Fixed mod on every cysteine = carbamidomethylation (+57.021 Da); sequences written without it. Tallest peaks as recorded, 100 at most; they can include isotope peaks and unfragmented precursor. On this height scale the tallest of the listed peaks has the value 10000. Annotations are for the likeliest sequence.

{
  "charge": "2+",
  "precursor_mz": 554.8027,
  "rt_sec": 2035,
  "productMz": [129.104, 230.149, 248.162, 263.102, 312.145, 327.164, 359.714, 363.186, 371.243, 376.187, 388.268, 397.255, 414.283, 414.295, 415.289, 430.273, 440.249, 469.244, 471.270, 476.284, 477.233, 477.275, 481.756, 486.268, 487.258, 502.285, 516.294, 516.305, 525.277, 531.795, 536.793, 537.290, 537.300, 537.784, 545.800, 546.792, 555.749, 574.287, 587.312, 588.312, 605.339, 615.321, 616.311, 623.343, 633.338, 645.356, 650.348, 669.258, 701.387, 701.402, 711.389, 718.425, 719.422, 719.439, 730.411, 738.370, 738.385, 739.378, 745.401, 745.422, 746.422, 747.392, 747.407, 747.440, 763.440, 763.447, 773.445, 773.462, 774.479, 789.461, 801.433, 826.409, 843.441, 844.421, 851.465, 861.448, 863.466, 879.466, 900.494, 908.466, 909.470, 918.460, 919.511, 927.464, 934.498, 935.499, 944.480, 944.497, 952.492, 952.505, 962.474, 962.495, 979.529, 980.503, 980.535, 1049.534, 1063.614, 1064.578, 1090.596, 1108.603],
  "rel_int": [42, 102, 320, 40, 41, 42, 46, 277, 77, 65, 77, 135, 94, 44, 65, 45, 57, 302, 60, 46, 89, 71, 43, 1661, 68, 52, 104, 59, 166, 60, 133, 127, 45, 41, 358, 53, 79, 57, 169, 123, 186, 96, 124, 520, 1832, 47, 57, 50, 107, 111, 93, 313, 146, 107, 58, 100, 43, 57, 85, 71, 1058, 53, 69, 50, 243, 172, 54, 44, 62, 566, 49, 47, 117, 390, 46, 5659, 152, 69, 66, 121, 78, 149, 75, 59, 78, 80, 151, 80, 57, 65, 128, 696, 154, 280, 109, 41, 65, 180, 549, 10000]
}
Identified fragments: 248.16 -> y2 | 363.19 -> y3 | 623.34 -> y5 | 738.37 -> y6 | 952.51 -> y8 | 371.24 -> b3 | 486.27 -> b4 | 633.34 -> b5 | 746.42 -> b6 | 861.45 -> b7 | 962.50 -> b8 | 481.76 -> b8++ | 129.10 -> y1-H2O | 230.15 -> y2-H2O | 934.50 -> y8-H2O | 469.24 -> b4-NH3 | 615.32 -> b5-H2O | 616.31 -> b5-NH3 | 843.44 -> b7-H2O | 844.42 -> b7-NH3 | 944.48 -> b8-H2O | 605.34 -> a5 | 718.43 -> a6 | 545.80 -> prec-H2O++ | 1108.60 -> prec | 263.10 -> internal DF | 376.19 -> internal LDF | 477.23 -> internal TLDF | 719.42 -> a6 iso1 | 739.38 -> y6 iso1 | 935.50 -> y8-H2O iso1
Rank 1: RTLDFLDTK
Reliability: 99%
Not ruled out: -
Molecular formula: C49H81N13O16
Theoretical neutral mass: 1107.5924 Da
Precursor error: -1.4 ppm
Matched intensity: 79%
Bonds covered: 7 of 8
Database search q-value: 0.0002
From protein: LVIVD repeat-containing protein (D1632_05215, A0A3M7LEA9)
Position in protein: 277-285
Observed mass: 1107.591 Da
Order not fixed by the main ion series: T2-L3

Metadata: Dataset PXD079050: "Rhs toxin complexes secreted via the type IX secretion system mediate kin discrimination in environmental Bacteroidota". Organism(s): Chryseobacterium nematophagum. The sample: material: culture supernatant (secreted proteins); genotype: wild type; time: overnight culture; extract: TCA precipitation. Proteolysis: trypsin. Spectrometer: timsTOF HT.